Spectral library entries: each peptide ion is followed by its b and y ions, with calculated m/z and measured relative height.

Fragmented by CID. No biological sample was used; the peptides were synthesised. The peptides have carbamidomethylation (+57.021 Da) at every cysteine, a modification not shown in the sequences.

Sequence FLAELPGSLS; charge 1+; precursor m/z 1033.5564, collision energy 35
460.240(1.00) y(5)
461.239(0.05) b(4)
573.324(0.18) y(6)
574.324(0.09) b(5)
671.376(0.03) b(6)
702.367(0.04) y(7)
728.398(0.05) b(7)
773.404(0.08) y(8)
815.430(0.29) b(8)
928.514(0.81) b(9)

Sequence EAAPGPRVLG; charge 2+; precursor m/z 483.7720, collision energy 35
189.123(0.04) y(2)
201.087(0.04) b(2)
272.124(0.12) b(3)
348.214(1.00) y(7)^2+
383.732(0.20) y(8)^2+
389.714(0.01) b(8)^2+
426.198(0.01) b(5)
446.256(0.15) b(9)^2+
523.251(0.02) b(6)
541.346(0.05) y(5)
598.367(0.04) y(6)
695.420(0.52) y(7)
766.457(0.03) y(8)
778.421(0.01) b(8)

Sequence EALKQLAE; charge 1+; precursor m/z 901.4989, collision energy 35
314.171(0.06) b(3)
442.266(0.19) b(4)
460.240(0.05) y(4)
570.325(0.48) b(5)
588.335(0.23) y(5)
683.409(0.81) b(6)
701.419(0.20) y(6)
754.446(1.00) b(7)
772.456(0.07) y(7)

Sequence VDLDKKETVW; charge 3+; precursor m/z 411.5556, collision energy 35
205.097(0.30) y(1)
215.103(0.22) b(2)
304.166(0.01) y(2)
328.187(0.04) b(3)
395.727(0.13) y(6)^2+
405.213(0.03) y(3)
443.214(0.06) b(4)
453.240(0.05) y(7)^2+
465.251(0.04) b(8)^2+
509.782(0.73) y(8)^2+
514.785(0.50) b(9)^2+
534.256(0.01) y(4)
567.295(1.00) y(9)^2+
929.494(0.05) b(8)

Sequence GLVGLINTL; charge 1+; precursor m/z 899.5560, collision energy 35
270.181(0.03) b(3)
327.203(0.02) b(4)
347.193(0.02) y(3)
440.287(0.21) b(5)
460.277(0.07) y(4)
553.371(0.63) b(6)
573.361(0.03) y(5)
630.382(0.13) y(6)
667.414(0.24) b(7)
729.451(0.25) y(7)
768.461(1.00) b(8)
842.535(0.12) y(8)

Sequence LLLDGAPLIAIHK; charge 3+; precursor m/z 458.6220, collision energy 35
199.132(0.11) y(3)^2+
227.175(0.11) b(2)
340.259(0.01) b(3)
396.261(0.02) y(7)^2+
517.803(0.07) y(10)^2+
574.345(1.00) y(11)^2+
630.887(0.06) y(12)^2+
791.514(0.02) y(7)

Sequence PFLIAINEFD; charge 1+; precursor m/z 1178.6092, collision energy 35
358.213(0.11) b(3)
471.297(0.18) b(4)
524.199(0.07) y(4)
542.334(0.60) b(5)
637.283(0.09) y(5)
655.418(0.62) b(6)
708.320(0.12) y(6)
769.461(0.25) b(7)
821.404(0.10) y(7)
898.503(1.00) b(8)
934.488(0.08) y(8)
1045.572(0.86) b(9)
1081.556(0.01) y(9)

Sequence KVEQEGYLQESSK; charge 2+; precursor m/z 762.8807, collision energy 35
228.171(0.03) b(2)
234.145(0.02) y(2)
321.177(0.14) y(3)
357.213(0.15) b(3)
450.219(0.17) y(4)
456.227(0.04) y(8)^2+
474.245(0.03) b(8)^2+
485.272(0.03) b(4)
520.748(0.04) y(9)^2+
538.275(0.03) b(9)^2+
578.278(0.21) y(5)
584.778(0.03) y(10)^2+
602.796(0.04) b(10)^2+
614.314(0.20) b(5)
646.312(0.03) b(11)^2+
649.299(0.08) y(11)^2+
671.336(0.05) b(6)
689.828(0.07) b(12)^2+
691.362(0.25) y(6)
698.833(0.03) y(12)^2+
834.399(0.13) b(7)
854.425(0.11) y(7)
911.447(0.57) y(8)
947.483(0.21) b(8)
1040.490(1.00) y(9)
1075.542(0.15) b(9)
1168.548(0.20) y(10)
1204.584(0.18) b(10)
1291.616(0.10) b(11)
1297.591(0.36) y(11)
1378.649(0.06) b(12)
1396.659(0.16) y(12)

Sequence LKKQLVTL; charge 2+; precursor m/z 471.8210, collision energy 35
233.150(0.69) y(2)
242.186(0.34) b(2)
306.216(0.01) b(5)^2+
332.218(0.06) y(3)
351.231(0.01) y(6)^2+
355.750(0.14) b(6)^2+
370.281(0.06) b(3)
406.274(1.00) b(7)^2+
415.279(0.72) y(7)^2+
445.302(0.07) y(4)
498.340(0.12) b(4)
573.361(0.04) y(5)
611.424(0.23) b(5)
701.456(0.66) y(6)
710.492(0.85) b(6)
811.540(0.13) b(7)
829.551(0.07) y(7)

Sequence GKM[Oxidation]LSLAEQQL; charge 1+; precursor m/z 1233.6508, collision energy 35
533.275(0.01) b(5)
588.299(0.02) y(5)
646.359(0.16) b(6)
701.383(0.05) y(6)
717.396(0.19) b(7)
788.415(0.08) y(7)
846.439(0.38) b(8)
901.499(0.06) y(8)
974.498(0.68) b(9)
1048.534(0.16) y(9)
1102.556(1.00) b(10)

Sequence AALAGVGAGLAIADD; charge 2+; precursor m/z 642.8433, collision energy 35
249.072(0.11) y(2)
256.166(0.04) b(3)
320.109(0.21) y(3)
327.203(0.10) b(4)
384.224(0.07) b(5)
433.193(0.10) y(4)
483.293(0.80) b(6)
504.230(0.14) y(5)
540.314(0.09) b(7)
611.351(0.30) b(8)
617.314(0.09) y(6)
668.373(0.03) b(9)
674.336(0.16) y(7)
745.373(0.05) y(8)
781.457(0.26) b(10)
802.394(1.00) y(9)
852.494(0.19) b(11)
901.463(0.05) y(10)
958.484(0.25) y(11)
965.578(0.52) b(12)
1029.521(0.08) y(12)
1036.615(0.23) b(13)
1151.642(0.03) b(14)

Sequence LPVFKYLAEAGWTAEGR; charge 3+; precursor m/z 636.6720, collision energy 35
211.144(0.05) b(2)
232.140(0.11) y(2)
267.138(0.02) y(5)^2+
310.213(0.06) b(3)
360.177(0.16) y(6)^2+
361.183(0.19) y(3)
388.688(0.02) y(7)^2+
424.206(0.05) y(8)^2+
431.265(0.02) b(7)^2+
432.220(0.61) y(4)
457.281(0.08) b(4)
466.784(0.03) b(8)^2+
488.728(0.06) y(9)^2+
524.246(0.11) y(10)^2+
531.305(0.25) b(9)^2+
533.268(1.00) y(5)
566.824(0.66) b(10)^2+
585.376(0.05) b(5)
595.334(0.35) b(11)^2+
662.320(0.02) y(12)^2+
688.374(0.40) b(12)^2+
719.347(0.39) y(6)
726.367(0.09) y(13)^2+
738.898(0.32) b(13)^2+
748.439(0.04) b(6)
774.417(0.09) b(14)^2+
776.369(0.68) y(7)
799.902(0.28) y(14)^2+
838.938(0.04) b(15)^2+
847.406(0.19) y(8)
849.436(0.60) y(15)^2+
861.523(0.08) b(7)
867.448(0.02) b(16)^2+
897.962(0.21) y(16)^2+
932.560(0.09) b(8)
976.448(0.06) y(9)
1047.485(0.03) y(10)
1061.603(0.10) b(9)
1132.640(0.07) b(10)
1189.662(0.11) b(11)

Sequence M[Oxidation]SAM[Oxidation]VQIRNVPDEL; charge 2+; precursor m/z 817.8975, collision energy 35
261.145(0.02) y(2)
453.147(0.02) b(4)
473.224(0.55) y(4)
532.255(0.02) b(9)^2+
552.216(0.03) b(5)
572.293(0.03) y(5)
581.789(0.03) b(10)^2+
630.315(0.05) b(11)^2+
680.274(0.04) b(6)
686.336(0.18) y(6)
687.829(0.16) b(12)^2+
700.864(0.01) y(12)^2+
744.380(0.02) y(13)^2+
752.350(0.39) b(13)^2+
793.358(0.06) b(7)
842.437(0.13) y(7)
949.459(0.03) b(8)
955.521(0.05) y(8)
1063.502(0.02) b(9)
1083.579(0.06) y(9)
1162.571(1.00) b(10)
1182.648(0.03) y(10)
1329.683(0.02) y(11)
1374.650(0.14) b(12)

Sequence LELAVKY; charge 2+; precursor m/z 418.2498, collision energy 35
182.081(0.23) y(1)
243.134(0.61) b(2)
297.186(0.02) y(5)^2+
310.176(0.12) y(2)
327.713(0.05) b(6)^2+
356.218(0.11) b(3)
361.708(0.03) y(6)^2+
409.245(0.39) y(3)
427.255(0.06) b(4)
480.282(0.20) y(4)
526.324(0.18) b(5)
593.366(1.00) y(5)
654.419(0.24) b(6)
722.408(0.11) y(6)